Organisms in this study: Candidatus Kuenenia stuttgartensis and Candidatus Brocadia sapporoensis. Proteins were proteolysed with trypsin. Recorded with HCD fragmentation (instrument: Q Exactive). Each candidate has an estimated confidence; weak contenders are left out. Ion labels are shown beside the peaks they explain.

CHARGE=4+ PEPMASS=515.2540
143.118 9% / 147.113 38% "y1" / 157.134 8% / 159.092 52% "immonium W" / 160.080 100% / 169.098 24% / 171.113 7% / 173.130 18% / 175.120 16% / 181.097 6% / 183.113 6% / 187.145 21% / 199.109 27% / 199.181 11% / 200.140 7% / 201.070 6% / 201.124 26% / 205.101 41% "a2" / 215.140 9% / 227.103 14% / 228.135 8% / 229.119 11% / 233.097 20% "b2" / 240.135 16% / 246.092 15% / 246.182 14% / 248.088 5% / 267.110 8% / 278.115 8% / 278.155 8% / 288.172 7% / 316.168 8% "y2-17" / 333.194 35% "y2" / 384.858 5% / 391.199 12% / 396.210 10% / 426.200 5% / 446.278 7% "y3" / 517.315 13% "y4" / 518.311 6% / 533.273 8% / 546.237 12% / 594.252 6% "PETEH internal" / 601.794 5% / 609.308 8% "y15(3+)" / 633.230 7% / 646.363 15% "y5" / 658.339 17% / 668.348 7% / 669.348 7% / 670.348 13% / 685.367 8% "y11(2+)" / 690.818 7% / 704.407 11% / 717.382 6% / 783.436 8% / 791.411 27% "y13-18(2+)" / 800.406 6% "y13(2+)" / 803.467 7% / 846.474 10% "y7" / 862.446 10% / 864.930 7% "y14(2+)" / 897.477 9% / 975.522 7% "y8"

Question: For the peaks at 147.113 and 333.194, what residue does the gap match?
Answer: A difference of 186.081 is observed; it matches tryptophan (W), residue mass 186.079.

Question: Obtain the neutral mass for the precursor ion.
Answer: Multiplying (m/z − 1.00728) by 4 gives a neutral mass of 2056.987 Da.

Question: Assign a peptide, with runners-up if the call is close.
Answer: MTPETEHEKESLEALWK, 0.99

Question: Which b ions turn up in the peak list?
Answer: b2.